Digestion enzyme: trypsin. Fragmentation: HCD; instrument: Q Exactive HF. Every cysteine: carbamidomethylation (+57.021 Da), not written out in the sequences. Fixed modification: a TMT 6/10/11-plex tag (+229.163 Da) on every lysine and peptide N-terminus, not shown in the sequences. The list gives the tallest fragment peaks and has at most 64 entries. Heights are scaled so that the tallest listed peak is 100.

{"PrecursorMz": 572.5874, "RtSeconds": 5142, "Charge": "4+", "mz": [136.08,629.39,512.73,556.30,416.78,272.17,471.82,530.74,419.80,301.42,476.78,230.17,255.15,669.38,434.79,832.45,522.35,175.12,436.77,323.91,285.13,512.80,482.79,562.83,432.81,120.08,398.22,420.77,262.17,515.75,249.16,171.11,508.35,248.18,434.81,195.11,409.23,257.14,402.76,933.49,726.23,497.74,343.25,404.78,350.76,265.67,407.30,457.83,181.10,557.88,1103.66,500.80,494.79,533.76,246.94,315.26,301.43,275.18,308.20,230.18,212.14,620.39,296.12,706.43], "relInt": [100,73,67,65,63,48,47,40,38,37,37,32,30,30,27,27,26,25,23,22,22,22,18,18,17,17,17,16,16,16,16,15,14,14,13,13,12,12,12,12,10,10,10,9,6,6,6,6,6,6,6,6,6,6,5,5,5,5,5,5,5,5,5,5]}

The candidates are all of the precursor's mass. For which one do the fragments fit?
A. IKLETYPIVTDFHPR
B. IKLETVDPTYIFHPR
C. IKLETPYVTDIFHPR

IKLETVDPTYIFHPR, candidate B. b and y ions that find a matching peak: 9 for A, 13 for B and 10 for C.

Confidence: near certain
Fragment assignments: {"120.08": "imm. F", "136.08": "imm. Y", "175.12": "y1", "230.17": "whole tag", "255.15": "y2-NH3", "257.14": "internal-FH-CO", "272.17": "y2", "285.13": "internal-FH", "315.26": "a1", "343.25": "b1", "350.76": "b2++", "398.22": "internal-IFH", "407.30": "b3++", "409.23": "y3", "471.82": "b4++", "522.35": "b5++", "556.30": "y4", "620.39": "b7-H2O++", "629.39": "b7++", "669.38": "y5", "832.45": "y6", "933.49": "y7"}